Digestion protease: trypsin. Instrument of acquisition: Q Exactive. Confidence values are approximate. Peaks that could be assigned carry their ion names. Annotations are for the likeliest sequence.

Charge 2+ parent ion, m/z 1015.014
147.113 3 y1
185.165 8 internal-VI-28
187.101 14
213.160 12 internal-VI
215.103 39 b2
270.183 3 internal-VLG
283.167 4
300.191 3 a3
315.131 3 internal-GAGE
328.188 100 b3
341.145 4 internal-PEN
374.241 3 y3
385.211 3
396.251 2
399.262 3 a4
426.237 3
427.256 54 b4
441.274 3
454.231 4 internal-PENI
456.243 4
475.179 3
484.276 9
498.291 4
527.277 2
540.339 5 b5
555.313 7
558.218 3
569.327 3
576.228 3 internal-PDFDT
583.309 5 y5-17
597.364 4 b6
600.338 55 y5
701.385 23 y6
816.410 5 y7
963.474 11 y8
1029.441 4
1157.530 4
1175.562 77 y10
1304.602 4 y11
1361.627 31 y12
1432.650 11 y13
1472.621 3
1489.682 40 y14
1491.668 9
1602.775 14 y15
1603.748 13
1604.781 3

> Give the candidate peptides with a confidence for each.
DVIVLGAGEPDFDTPENIK
How sure: confident, 99%
Competing matches: none

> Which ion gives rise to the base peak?
The peak at m/z 328.188 comes from b3, that is, the first 3 residues (DVI), charge 1+.

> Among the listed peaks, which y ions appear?
y1, y3, y5, y6, y7, y8, y10, y11, y12, y13, y14 and y15.